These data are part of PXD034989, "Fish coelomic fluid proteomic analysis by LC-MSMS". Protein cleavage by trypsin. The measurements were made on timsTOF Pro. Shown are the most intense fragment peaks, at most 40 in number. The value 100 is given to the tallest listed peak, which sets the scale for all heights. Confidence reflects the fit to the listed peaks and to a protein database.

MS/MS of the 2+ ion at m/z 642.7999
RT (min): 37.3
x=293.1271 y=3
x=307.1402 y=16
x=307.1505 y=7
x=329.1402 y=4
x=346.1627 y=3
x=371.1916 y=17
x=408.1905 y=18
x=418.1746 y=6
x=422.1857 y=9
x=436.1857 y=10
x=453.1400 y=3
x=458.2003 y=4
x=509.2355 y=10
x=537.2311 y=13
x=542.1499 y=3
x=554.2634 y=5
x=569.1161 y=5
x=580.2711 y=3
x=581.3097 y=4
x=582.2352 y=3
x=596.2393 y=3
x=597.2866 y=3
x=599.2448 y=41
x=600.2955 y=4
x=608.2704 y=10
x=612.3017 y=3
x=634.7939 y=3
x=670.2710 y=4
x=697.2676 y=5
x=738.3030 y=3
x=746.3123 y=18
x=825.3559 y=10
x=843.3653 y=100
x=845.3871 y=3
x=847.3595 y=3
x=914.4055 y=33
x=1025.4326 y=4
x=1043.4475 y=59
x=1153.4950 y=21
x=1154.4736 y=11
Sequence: IQEAPFYEC[Carbamidomethyl]K
Reliability: secure, 99%
PTMs: carbamidomethylation on C9; Elemental formula: C58H85N13O18S; Theoretical neutral mass: 1283.5856 Da; Precursor error: -0.3 ppm; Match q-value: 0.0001; Measured neutral mass: 1283.585 Da; Residues whose order the peaks leave open: I1-Q2, C9-K10
Explained peaks: 307.1402 y(2); 371.1916 b(3); 408.1905 int. PFY; 418.1746 y(3)-H2O; 422.1857 y(6)^2; 436.1857 y(3); 453.1400 int. YEC[Carbamidomethyl]; 537.2311 int. PFYE; 599.2448 y(4); 746.3123 y(5); 825.3559 y(6)-H2O; 843.3653 y(6); 914.4055 y(7); 1025.4326 y(8)-H2O; 1043.4475 y(8); 1153.4950 y(9)-H2O; 1154.4736 y(9)-NH3